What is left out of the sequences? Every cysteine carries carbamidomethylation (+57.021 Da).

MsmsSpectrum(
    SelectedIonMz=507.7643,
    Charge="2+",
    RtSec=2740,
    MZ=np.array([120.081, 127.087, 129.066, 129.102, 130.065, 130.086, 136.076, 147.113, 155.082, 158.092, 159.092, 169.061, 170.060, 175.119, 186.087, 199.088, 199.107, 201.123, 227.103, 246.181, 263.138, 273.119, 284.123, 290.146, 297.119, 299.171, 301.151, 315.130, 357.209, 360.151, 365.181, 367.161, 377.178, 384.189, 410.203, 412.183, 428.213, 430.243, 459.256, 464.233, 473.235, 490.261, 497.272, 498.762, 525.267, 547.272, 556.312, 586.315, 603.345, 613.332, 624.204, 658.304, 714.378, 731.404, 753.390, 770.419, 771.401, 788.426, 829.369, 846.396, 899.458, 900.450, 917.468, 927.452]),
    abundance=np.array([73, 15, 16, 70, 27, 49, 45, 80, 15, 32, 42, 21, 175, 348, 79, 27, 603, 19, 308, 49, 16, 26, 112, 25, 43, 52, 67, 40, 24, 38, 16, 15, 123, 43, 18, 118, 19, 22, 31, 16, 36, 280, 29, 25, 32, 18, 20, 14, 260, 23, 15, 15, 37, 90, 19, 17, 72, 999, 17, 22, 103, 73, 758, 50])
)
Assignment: PEGQILSDR [0.99]
Modified residues: none; Molecular formula: C42H71N13O16; Monoisotopic mass: 1013.5142 Da; Precursor error: -0.1 ppm; Intensity explained: 81%; Cleavages seen: 8 of 8; Precursor neutral mass: 1013.514 Da; Cleavage: one end was not made by the enzyme; Order taken from the database: none
Annotated peaks: 175.119 y1; 290.146 y2; 377.178 y3; 490.261 y4; 603.345 y5; 731.404 y6; 788.426 y7; 917.468 y8; 227.103 b2; 284.123 b3; 412.183 b4; 525.267 b5; 158.092 y1-NH3; 273.119 y2-NH3; 360.151 y3-NH3; 473.235 y4-NH3; 586.315 y5-NH3; 714.378 y6-NH3; 770.419 y7-H2O; 771.401 y7-NH3; 899.458 y8-H2O; 900.450 y8-NH3; 199.107 a2; 384.189 a4; 497.272 a5; 498.762 precursor-H2O++; 186.087 int(GQ); 201.123 int(LS); 297.119 int(EGQ-H2O); 299.171 int(GQI); 315.130 int(EGQ); 428.213 int(EGQI)

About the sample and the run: The sample: organism: Metallosphaera javensis; material: whole cells; treatment: none (host monoculture). The digest was prepared with trypsin. Setup: Orbitrap Exploris 480, HCD.